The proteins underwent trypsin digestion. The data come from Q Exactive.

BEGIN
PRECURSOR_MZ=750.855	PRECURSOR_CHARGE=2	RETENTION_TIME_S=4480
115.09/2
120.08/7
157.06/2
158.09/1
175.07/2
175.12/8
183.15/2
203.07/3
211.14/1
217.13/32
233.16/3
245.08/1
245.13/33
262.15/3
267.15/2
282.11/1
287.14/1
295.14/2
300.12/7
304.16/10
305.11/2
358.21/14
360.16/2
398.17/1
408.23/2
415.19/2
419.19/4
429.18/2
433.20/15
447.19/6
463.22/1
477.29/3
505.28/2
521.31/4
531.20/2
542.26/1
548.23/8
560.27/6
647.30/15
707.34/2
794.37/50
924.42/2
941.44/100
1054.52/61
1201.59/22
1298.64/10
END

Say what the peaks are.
[(175.12, "y1"), (304.16, "y2"), (433.20, "y3"), (548.23, "y4"), (647.30, "y5"), (794.37, "y6"), (941.44, "y7"), (1054.52, "y8"), (1201.59, "y9"), (1298.64, "y10"), (203.07, "b2"), (300.12, "b3"), (447.19, "b4"), (560.27, "b5"), (707.34, "b6"), (158.09, "y1-NH3"), (287.14, "y2-NH3"), (415.19, "y3-H2O"), (531.20, "y4-NH3"), (924.42, "y7-NH3"), (282.11, "b3-H2O"), (429.18, "b4-H2O"), (542.26, "b5-H2O"), (175.07, "a2"), (419.19, "a4"), (217.13, "internal-PF-CO"), (245.08, "internal-DE"), (245.13, "internal-PF"), (267.15, "internal-FF-CO"), (295.14, "internal-FF"), (358.21, "internal-PFL"), (360.16, "internal-DPF"), (408.23, "internal-FLF"), (505.28, "internal-PFLF"), (120.08, "imm(F)")]

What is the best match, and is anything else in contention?
SDPFLFFVDEER
Probability: 0.99

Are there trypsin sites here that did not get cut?
None.

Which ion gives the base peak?
The peak at m/z 941.44 is the ion y7, which here means the last 7 residues (FFVDEER), charge 1+.

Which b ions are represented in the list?
b2, b3, b4, b5 and b6.